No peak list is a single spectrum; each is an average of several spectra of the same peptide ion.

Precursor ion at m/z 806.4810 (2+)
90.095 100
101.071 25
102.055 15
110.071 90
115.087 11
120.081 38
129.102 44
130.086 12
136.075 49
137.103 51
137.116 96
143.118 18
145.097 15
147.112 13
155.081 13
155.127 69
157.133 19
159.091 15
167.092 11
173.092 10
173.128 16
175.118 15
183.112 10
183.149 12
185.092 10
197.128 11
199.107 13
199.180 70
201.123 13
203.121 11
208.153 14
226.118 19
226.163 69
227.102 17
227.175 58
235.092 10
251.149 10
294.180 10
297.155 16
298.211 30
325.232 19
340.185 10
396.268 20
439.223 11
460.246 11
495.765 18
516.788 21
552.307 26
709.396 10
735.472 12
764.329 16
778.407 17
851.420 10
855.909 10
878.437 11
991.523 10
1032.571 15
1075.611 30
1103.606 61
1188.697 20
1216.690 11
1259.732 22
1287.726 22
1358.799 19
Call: LLAIDR(+10)DPQAIAVAK(+8)
Match probability: 0.99
Elemental formula: C59[13C]12H124N14[15N]6O21 | Matched intensity: 45% | Cleavages seen: 8 of 14 | Protein: Ribosomal RNA small subunit methyltransferase H (rsmH, P60390) | Protein's organism: Escherichia coli | Order taken from the database: I4-Q9
Explained peaks: immonium Q (101.071); y1-H2O (137.116); y1 (155.127); a2 (199.180); y2-H2O (208.153); y2 (226.163); b2 (227.175); int(PQA) (297.155); b3 (298.211); y3 (325.232); y4 (396.268); b9++ (516.788); b10++ (552.307); b9 (1032.571); a10 (1075.611); b10 (1103.606); a11 (1188.697); b11 (1216.690); a12 (1259.732); b12 (1287.726)

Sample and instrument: Organism(s): Escherichia coli. Fragmented by HCD.